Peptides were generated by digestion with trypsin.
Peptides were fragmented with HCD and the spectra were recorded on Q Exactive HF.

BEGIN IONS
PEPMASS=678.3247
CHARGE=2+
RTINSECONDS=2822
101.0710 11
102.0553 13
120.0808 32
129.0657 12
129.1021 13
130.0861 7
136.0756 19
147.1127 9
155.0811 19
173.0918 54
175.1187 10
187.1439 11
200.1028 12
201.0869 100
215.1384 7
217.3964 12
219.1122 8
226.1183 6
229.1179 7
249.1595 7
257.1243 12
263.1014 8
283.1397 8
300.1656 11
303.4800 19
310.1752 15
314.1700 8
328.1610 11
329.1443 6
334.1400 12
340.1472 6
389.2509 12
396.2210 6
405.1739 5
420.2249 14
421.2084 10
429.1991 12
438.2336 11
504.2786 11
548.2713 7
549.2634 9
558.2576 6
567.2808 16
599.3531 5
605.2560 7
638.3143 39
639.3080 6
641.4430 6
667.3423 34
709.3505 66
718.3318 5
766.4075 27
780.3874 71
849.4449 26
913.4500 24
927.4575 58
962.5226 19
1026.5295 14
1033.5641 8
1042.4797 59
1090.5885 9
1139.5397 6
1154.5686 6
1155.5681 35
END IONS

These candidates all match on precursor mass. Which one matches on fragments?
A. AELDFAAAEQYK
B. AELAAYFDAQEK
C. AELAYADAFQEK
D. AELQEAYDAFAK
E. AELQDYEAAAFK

A, sequence AELDFAAAEQYK.

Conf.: 90%
Identified fragments: 101.0710 is Q immonium; 102.0553 is E immonium; 120.0808 is F immonium; 129.1021 is y1-H2O; 130.0861 is y1-NH3; 136.0756 is Y immonium; 147.1127 is y1; 173.0918 is a2; 201.0869 is b2; 219.1122 is FA internal; 229.1179 is LD internal; 263.1014 is DF internal; 310.1752 is y2; 314.1700 is b3; 329.1443 is AEQ internal; 334.1400 is DFA internal; 405.1739 is DFAA internal; 420.2249 is y3-H2O; 421.2084 is y3-NH3; 429.1991 is b4; 438.2336 is y3; 549.2634 is y4-H2O; 558.2576 is b5-H2O; 567.2808 is y4; 638.3143 is y5; 709.3505 is y6; 780.3874 is y7; 927.4575 is y8; 1042.4797 is y9; 1155.5681 is y10